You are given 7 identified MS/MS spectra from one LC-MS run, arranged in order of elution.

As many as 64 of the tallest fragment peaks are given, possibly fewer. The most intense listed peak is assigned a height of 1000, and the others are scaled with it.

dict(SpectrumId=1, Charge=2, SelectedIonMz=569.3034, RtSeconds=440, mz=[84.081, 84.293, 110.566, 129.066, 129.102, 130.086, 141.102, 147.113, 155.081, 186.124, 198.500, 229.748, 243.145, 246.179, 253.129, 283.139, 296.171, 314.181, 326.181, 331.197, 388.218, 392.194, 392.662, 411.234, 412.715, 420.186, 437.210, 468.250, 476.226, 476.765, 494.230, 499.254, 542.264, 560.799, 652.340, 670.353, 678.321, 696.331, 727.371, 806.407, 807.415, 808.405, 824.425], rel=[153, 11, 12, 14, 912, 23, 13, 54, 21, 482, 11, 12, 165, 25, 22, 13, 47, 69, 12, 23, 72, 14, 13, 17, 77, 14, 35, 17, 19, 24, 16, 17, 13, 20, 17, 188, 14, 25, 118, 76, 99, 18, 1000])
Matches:
#1 AGGKPGPGQGPSK (99%)
Chemical formula: C48H80N16O16; Measured neutral mass: 1136.592 Da
Peak annotations: immonium K-NH3 = 84.081 | b2 = 129.066 | y1-H2O = 129.102 | y1-NH3 = 130.086 | y1 = 147.113 | internal-PG = 155.081 | internal-GK = 186.124 | internal-GGK = 243.145 | internal-PGQ = 283.139 | b4-H2O = 296.171 | b4 = 314.181 | y3 = 331.197 | y4 = 388.218 | b5 = 411.234 | y9++ = 412.715 | internal-PGPGQ = 437.210 | y10++ = 476.765 | y5-NH3 = 499.254 | y7-H2O = 652.340 | y7 = 670.353 | y8 = 727.371 | y9-H2O = 806.407 | b10 = 807.415 | y9 = 824.425

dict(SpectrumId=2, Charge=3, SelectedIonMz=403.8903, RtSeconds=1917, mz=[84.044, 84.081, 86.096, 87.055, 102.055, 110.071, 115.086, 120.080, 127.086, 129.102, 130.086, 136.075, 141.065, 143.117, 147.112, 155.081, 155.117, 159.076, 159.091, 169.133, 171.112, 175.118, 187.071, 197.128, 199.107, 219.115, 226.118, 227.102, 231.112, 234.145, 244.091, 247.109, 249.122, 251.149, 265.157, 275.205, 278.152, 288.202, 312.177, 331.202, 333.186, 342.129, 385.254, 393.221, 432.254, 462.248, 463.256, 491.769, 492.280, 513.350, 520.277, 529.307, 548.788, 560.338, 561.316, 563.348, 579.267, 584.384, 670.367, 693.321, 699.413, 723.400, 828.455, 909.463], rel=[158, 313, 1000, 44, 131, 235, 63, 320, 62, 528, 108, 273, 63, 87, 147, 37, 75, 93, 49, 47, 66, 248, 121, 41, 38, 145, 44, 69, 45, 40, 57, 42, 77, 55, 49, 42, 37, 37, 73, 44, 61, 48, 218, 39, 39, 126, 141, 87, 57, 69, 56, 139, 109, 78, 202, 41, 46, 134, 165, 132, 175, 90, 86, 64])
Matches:
#1 LGGGPEDAKPIR (99%)
Chemical formula: C52H88N16O17; Protein match: non-specific serine/threonine protein kinase (MEDL_7452, A0A8S3QA46); Protein positions: 1141-1152; Species: Mytilus edulis; Measured neutral mass: 1208.649 Da
Peak annotations: immonium E-H2O = 84.044 | immonium K-NH3 = 84.081 | immonium L/I = 86.096 | immonium E = 102.055 | a2 = 143.117 | b2 = 171.112 | y1 = 175.118 | y2 = 288.202 | internal-PED = 342.129 | y3 = 385.254 | y8++ = 463.256 | y9++ = 491.769 | y4 = 513.350 | y10++ = 520.277 | y11++ = 548.788 | y5 = 584.384 | y6 = 699.413 | y7 = 828.455

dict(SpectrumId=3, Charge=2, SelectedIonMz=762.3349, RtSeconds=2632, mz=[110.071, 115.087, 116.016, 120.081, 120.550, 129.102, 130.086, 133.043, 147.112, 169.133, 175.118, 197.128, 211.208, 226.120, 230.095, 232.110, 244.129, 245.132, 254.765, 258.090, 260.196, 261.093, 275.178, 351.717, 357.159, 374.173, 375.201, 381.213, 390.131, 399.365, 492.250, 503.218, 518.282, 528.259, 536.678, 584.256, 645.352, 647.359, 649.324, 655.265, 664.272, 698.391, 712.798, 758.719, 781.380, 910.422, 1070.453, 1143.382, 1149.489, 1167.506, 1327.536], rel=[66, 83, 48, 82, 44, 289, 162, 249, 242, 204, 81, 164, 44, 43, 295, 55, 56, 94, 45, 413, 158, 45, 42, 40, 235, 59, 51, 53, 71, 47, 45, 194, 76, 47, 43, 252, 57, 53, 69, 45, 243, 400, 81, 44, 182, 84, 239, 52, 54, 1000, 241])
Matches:
#1 VPC[Carbamidomethyl]PC[Carbamidomethyl]EGNTQSFK (99%)
Chemical formula: C63H98N18O22S2; Protein match: RP-S7 (MEDL_6582, A0A8S3QBM3); Protein positions: 158-170; Species: Mytilus edulis; Measured neutral mass: 1522.655 Da
Peak annotations: immonium F = 120.081 | y1-H2O = 129.102 | y1-NH3 = 130.086 | immonium C(cam) = 133.043 | y1 = 147.112 | a2 = 169.133 | b2 = 197.128 | internal-PC[Carbamidomethyl]-CO = 230.095 | internal-PC[Carbamidomethyl] = 258.090 | b3 = 357.159 | y3 = 381.213 | y10++ = 584.256 | y11-H2O++ = 655.265 | y11++ = 664.272 | y12++ = 712.798 | y7 = 781.380 | y8 = 910.422 | y9 = 1070.453 | y10-H2O = 1149.489 | y10 = 1167.506 | y11 = 1327.536

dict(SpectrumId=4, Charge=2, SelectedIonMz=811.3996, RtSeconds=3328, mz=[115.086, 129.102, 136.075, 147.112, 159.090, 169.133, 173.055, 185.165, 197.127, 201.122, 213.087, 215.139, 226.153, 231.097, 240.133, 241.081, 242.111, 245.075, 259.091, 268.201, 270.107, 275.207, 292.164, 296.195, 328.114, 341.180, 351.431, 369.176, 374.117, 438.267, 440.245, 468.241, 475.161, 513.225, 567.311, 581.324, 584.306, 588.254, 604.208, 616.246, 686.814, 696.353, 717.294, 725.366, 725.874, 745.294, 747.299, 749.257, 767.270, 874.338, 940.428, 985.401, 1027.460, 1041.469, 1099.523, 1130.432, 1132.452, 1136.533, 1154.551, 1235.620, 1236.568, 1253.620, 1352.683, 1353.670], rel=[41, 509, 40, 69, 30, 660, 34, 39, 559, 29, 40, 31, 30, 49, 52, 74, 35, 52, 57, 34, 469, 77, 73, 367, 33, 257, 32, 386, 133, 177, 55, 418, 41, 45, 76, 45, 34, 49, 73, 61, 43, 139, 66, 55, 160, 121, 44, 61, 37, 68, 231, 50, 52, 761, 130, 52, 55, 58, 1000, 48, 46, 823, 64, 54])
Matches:
#1 GDPVVITEDEEYKK (99%)
Chemical formula: C71H112N16O27; Protein match: acetyl-CoA C-acetyltransferase (MEDL_23607, A0A8S3RLH2); Protein positions: 229-242; Species: Mytilus edulis; Measured neutral mass: 1620.785 Da
Peak annotations: y1-H2O = 129.102 | immonium Y = 136.075 | y1 = 147.112 | internal-PV-CO = 169.133 | b2 = 173.055 | internal-PV = 197.127 | internal-DP = 213.087 | internal-IT = 215.139 | internal-TE = 231.097 | internal-EE-H2O = 241.081 | a3 = 242.111 | internal-ED = 245.075 | internal-EE = 259.091 | b3 = 270.107 | y2 = 275.207 | internal-YK = 292.164 | internal-PVV = 296.195 | a4 = 341.180 | b4 = 369.176 | internal-EDE = 374.117 | y3 = 438.267 | a5 = 440.245 | b5 = 468.241 | internal-TEDE = 475.161 | y4 = 567.311 | b6 = 581.324 | y5 = 696.353 | y12++ = 725.366 | y7 = 940.428 | y8 = 1041.469 | y9-H2O = 1136.533 | y9 = 1154.551 | y10-H2O = 1235.620 | y10 = 1253.620 | y11 = 1352.683

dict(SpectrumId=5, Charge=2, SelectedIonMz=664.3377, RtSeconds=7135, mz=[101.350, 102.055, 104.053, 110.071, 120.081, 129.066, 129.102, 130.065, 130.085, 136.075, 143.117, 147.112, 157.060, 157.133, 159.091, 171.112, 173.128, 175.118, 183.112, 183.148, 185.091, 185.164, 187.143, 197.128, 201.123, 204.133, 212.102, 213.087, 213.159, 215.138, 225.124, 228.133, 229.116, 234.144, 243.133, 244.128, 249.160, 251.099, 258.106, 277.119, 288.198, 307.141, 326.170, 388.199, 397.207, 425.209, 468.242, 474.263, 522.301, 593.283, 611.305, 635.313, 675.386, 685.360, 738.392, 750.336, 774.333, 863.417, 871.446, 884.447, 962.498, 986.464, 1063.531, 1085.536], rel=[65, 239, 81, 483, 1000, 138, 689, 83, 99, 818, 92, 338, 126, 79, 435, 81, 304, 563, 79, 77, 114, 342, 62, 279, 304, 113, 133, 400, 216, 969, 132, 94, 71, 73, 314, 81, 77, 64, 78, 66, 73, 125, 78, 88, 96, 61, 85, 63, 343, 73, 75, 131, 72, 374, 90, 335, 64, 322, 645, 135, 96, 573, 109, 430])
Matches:
#1 EIVDWYYAIR (99%)
Chemical formula: C64H90N14O17; Protein match: ADP-ribosylation factor GTPase-activating protein AGD12,Probable ADP-ribosylation factor GTPase-activating protein AGD13 (MEDL_34579, A0A8S3ST70); Protein positions: 192-201; Species: Mytilus edulis; Measured neutral mass: 1326.661 Da
Peak annotations: a1 = 102.055 | immonium Y = 136.075 | immonium W = 159.091 | y1 = 175.118 | internal-IV-CO = 185.164 | internal-IV = 213.159 | a2 = 215.138 | b2-H2O = 225.124 | b2 = 243.133 | y2 = 288.198 | y4 = 522.301 | y5 = 685.360 | y6 = 871.446 | y7 = 986.464 | y8 = 1085.536

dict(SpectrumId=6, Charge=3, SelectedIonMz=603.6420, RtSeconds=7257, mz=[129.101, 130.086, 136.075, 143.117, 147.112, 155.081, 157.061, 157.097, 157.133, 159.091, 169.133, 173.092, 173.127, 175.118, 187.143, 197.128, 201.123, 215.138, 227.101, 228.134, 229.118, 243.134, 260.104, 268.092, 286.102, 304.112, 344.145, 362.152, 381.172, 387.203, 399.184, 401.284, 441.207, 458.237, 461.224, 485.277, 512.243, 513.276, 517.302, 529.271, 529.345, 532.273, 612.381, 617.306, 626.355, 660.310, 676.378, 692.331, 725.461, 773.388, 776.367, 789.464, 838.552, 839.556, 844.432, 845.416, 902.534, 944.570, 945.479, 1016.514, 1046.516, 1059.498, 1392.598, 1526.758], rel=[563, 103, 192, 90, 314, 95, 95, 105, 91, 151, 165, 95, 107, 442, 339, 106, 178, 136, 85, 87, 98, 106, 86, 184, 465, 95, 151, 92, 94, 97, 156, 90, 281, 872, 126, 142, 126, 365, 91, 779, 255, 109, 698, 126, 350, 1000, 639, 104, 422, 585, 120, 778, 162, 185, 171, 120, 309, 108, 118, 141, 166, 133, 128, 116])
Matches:
#1 AGMLSGVFTTAIMAPGER (99%)
Chemical formula: C78H129N21O24S2; Protein match: SLC25A20_29 (MEDL_25541, A0A8S3RPJ2); Protein positions: 113-130; Species: Mytilus edulis; Measured neutral mass: 1807.904 Da
Peak annotations: y1 = 175.118 | b3 = 260.104 | y7++ = 387.203 | y4-NH3 = 441.207 | y4 = 458.237 | y5-NH3 = 512.243 | y5 = 529.271 | y6 = 660.310 | y7 = 773.388 | y8 = 844.432 | y9 = 945.479 | y10 = 1046.516

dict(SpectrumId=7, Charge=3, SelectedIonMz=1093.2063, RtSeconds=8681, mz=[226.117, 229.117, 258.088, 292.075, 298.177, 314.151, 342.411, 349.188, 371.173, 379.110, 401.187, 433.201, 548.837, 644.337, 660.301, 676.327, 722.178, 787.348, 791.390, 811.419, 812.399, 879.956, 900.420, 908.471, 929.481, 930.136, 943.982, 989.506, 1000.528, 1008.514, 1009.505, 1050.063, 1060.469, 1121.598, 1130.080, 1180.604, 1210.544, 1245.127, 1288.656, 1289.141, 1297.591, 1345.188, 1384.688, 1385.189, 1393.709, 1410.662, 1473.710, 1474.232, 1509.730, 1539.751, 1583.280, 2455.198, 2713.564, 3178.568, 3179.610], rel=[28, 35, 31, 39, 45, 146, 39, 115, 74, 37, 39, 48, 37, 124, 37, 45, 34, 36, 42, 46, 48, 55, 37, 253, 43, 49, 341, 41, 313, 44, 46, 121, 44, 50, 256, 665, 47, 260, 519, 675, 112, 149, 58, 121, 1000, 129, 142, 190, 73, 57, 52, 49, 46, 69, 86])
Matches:
#1 ISMC[Carbamidomethyl]PLSETC[Carbamidomethyl]VIAGTAGQVLVLQMEREER (90%)
Chemical formula: C136H233N39O46S4; Measured neutral mass: 3276.597 Da
Peak annotations: internal-C[Carbamidomethyl]P = 258.088 | internal-MC[Carbamidomethyl] = 292.075 | internal-PLS = 298.177 | b3-H2O = 314.151 | internal-C[Carbamidomethyl]PL = 371.173 | internal-SMC[Carbamidomethyl] = 379.110 | y3 = 433.201 | y15++ = 879.956 | y16++ = 908.471 | y17++ = 943.982 | y18++ = 1000.528 | y19++ = 1050.063 | y20++ = 1130.080 | y21++ = 1180.604 | y22++ = 1245.127 | y23++ = 1288.656 | y24++ = 1345.188 | y25-H2O++ = 1384.688 | y25-NH3++ = 1385.189 | y25++ = 1393.709 | y26++ = 1473.710

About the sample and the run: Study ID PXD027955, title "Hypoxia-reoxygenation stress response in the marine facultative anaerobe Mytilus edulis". Species sampled: Mytilus edulis. Conditions of this sample: material: digestive gland mitochondria; extract: phosphoprotein enrichment; treatment: hypoxia-reoxygenation (10 min anoxia, 15 min reoxygenation). Enzyme: trypsin. Run on Q Exactive.